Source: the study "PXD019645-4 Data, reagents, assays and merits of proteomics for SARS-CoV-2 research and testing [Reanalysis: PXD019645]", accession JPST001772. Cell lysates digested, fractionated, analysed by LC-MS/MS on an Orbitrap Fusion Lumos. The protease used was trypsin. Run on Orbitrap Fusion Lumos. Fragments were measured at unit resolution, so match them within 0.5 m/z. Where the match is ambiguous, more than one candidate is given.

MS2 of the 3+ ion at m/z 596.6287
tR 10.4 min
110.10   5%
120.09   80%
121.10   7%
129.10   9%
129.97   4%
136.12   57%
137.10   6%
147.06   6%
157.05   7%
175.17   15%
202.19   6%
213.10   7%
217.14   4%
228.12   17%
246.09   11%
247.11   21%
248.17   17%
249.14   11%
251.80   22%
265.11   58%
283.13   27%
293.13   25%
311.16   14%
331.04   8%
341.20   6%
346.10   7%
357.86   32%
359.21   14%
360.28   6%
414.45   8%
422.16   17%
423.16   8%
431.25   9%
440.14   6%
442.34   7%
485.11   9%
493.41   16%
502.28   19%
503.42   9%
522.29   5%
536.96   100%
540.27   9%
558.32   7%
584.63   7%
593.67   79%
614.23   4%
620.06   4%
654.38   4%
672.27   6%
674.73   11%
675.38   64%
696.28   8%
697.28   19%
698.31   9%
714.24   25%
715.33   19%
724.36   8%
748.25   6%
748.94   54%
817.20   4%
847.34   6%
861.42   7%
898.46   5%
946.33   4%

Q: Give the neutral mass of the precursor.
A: Evaluating 3 × (m/z − 1.00728) gives 1786.864 Da.

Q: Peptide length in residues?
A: Number of residues: 15.

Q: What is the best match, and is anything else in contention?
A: EYFYISSAIPDNGRR, confident

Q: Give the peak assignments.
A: immonium F 120.09 | immonium Y 136.12 | y1 175.17 | y4(2+) 251.80 | a2 265.11 | b2 293.13 | y6(2+) 357.86 | y7(2+) 414.45 | b3-H2O 422.16 | b3 440.14 | y9(2+) 493.41 | y4 502.28 | y10(2+) 536.96 | y11(2+) 593.67 | y12(2+) 674.73 | y6-H2O 696.28 | y6-NH3 697.28 | y6 714.24 | y8 898.46

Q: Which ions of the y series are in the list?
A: y1, y4, y6, y7, y8, y9, y10, y11 and y12.

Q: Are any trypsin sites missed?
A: 1 left uncut: after R14.